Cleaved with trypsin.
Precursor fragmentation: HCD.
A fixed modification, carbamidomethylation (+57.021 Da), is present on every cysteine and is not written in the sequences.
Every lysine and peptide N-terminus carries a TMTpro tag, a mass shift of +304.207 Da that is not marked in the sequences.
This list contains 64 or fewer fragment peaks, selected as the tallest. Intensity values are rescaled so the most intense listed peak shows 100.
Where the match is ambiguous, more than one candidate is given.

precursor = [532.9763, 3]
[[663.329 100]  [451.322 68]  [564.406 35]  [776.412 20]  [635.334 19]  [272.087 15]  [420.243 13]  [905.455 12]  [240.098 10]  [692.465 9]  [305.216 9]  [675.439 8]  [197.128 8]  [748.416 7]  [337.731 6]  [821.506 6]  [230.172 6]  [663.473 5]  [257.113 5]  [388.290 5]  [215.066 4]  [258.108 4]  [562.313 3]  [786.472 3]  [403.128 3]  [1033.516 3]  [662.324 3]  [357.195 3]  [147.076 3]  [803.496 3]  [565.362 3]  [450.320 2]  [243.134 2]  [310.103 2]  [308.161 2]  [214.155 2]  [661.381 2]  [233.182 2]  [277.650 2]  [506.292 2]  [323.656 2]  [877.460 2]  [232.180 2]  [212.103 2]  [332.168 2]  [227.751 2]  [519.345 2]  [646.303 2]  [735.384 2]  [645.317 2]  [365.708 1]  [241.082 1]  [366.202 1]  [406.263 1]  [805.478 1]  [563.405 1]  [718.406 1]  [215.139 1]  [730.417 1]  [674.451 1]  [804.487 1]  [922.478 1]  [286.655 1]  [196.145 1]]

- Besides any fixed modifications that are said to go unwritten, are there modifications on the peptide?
  The answer is no.

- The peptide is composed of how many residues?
  It contains 8 residues.

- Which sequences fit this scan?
  DNEIEQLK, probability 99%

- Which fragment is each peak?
  215.139 is internal-EI-CO, 240.098 is internal-EQ-H2O, 243.134 is internal-EI, 258.108 is internal-EQ, 305.216 is tag ion, 420.243 is b1+, 451.322 is y1+, 506.292 is a2+, 564.406 is y2+, 635.334 is a3+, 645.317 is b3-H2O+, 646.303 is b3-NH3+, 663.329 is b3+, 674.451 is y3-H2O+, 675.439 is y3-NH3+, 692.465 is y3+, 748.416 is a4+, 776.412 is b4+, 803.496 is y4-H2O+, 804.487 is y4-NH3+, 821.506 is y4+, 877.460 is a5+, 905.455 is b5+, 1033.516 is b6+

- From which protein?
  Kinesin-like protein KIF20B (KIF20B, Q96Q89), residues 1544 to 1551.

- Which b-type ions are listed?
  b1, b3, b4, b5 and b6.

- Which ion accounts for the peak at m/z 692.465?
  mz=692.465; ion=y3+; description=the last 3 residues (QLK), charge 1+